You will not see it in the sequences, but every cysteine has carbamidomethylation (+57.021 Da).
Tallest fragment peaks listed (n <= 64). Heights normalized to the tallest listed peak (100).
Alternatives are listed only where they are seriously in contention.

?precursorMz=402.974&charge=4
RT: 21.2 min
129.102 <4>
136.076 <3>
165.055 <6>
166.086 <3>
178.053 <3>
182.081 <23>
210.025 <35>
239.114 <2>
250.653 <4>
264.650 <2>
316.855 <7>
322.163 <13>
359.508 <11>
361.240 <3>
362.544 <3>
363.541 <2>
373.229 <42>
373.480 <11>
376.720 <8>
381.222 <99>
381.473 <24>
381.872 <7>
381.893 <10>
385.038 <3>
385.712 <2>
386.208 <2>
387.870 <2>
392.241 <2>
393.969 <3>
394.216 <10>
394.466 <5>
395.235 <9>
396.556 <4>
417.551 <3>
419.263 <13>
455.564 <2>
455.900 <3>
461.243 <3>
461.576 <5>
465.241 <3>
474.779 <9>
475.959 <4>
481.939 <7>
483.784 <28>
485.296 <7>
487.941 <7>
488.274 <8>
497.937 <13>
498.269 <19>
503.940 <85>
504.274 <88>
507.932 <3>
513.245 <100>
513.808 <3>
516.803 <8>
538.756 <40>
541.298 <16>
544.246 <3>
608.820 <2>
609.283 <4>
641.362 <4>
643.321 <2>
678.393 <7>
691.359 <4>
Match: VKNWDETVKKSKF
Match probability: 99%
Runners-up: nothing close
Chemical formula: C74H117N19O21
Share of listed intensity explained: 32%
Termini: one end was not made by the enzyme
Residues whose order the peaks leave open: N3-W4, T7-K12
Fragment matches: y1 166.09 | y7(2+) 419.26 | y8(2+) 483.78 | y9(2+) 541.30 | y11(2+) 691.36 | y11(3+) 461.24 | y12(3+) 503.94 | b4(2+) 264.65 | b5 643.32 | b5(2+) 322.16 | b12(3+) 481.94 | y8-H2O(2+) 474.78 | y11(3+) 13C 461.58 | y12(3+) 13C 504.27

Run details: Sample source (organism): Chlamydomonas reinhardtii. Sample conditions: run type: fraction series; strain: UTEX 90; material: whole-cell native extract; treatment: DSSO crosslinking (0.5 mM, 1 hour); extract: size exclusion chromatography fraction of native extract; fraction: SEC fraction 15. Protein cleavage by chymotrypsin. Acquisition: CID on Orbitrap Fusion Lumos.